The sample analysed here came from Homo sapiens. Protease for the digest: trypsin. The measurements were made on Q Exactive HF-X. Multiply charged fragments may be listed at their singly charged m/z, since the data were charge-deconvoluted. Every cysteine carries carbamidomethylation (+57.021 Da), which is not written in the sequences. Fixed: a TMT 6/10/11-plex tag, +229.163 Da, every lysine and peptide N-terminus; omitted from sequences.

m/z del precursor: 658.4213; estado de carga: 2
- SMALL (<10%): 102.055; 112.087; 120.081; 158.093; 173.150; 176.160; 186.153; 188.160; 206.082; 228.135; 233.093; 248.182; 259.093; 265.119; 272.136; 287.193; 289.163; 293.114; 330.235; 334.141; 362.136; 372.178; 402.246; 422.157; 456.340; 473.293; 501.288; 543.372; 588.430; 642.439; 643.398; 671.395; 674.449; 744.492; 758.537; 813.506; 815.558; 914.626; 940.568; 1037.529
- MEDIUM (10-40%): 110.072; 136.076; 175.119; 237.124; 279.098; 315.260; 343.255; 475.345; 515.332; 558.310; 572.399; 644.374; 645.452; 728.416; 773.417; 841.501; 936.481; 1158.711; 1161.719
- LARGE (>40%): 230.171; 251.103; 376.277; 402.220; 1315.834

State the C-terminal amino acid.
Lysine (K)

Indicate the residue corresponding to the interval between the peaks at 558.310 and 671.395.
With a residue mass of 113.084, leucine or isoleucine (L/I) matches the gap of 113.085.

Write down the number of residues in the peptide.
Peptide length = 9 residues.

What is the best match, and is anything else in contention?
GDVGLGLVK (secure)

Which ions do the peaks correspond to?
376.277 (y1), 475.345 (y2), 588.430 (y3), 645.452 (y4), 758.537 (y5), 815.558 (y6), 914.626 (y7), 515.332 (y8++), 287.193 (b1), 402.220 (b2), 501.288 (b3), 558.310 (b4), 671.395 (b5), 728.416 (b6), 841.501 (b7), 940.568 (b8), 473.293 (a3), 643.398 (a5), 813.506 (a7), 1315.834 (precursor), 228.135 (int(GLG)), 230.171 (tag ion)

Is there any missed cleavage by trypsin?
No site was missed.

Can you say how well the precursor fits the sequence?
Calc. m/z 658.4211, error +0.3 ppm.

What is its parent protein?
Staphylococcal nuclease domain-containing protein 1 (SND1, Q7KZF4), residues 849 to 857.

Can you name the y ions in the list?
y1, y2, y3, y4, y5, y6, y7 and y8.